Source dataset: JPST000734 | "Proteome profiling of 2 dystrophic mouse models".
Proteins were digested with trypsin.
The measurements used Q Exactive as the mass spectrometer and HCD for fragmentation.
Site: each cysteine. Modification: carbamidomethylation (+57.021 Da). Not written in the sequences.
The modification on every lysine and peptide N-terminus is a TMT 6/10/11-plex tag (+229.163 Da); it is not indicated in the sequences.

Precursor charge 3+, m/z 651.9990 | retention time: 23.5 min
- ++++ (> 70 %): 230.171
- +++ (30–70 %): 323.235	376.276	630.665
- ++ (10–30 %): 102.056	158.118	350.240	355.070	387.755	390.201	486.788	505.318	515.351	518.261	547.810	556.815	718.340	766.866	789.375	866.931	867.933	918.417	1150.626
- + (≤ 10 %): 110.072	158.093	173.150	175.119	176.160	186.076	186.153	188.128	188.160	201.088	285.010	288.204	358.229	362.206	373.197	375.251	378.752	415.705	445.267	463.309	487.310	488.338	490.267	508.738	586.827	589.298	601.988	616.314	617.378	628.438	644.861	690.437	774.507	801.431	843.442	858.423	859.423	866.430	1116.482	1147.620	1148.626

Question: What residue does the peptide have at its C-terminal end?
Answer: K, lysine.

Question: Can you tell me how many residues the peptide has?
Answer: The peptide is 12 residues long.

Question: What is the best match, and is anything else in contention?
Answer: CQAEAEM[Oxidation]DEIRK
Match confidence: 99%

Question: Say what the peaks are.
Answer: 102.056 -> E immonium, 230.171 -> whole tag, 323.235 -> y3 2+, 362.206 -> a1, 376.276 -> y1, 378.752 -> y4-H2O 2+, 387.755 -> y4 2+, 390.201 -> b1, 445.267 -> y5 2+, 490.267 -> a2, 515.351 -> y2-NH3, 518.261 -> b2, 589.298 -> b3, 628.438 -> y3-NH3, 630.665 -> prec-CH4SO 3+, 718.340 -> b4, 774.507 -> y4, 789.375 -> b5, 918.417 -> b6, 1116.482 -> b8-CH4SO

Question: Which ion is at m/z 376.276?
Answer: The ion observed at m/z 376.276 is y1. It represents the last residue (K), charge 1+.

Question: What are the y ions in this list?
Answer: y1, y3, y4 and y5.

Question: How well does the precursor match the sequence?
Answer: The deviation from the calculated m/z of 651.9973 is +2.6 ppm.

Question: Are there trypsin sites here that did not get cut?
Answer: Uncut after R11; total 1.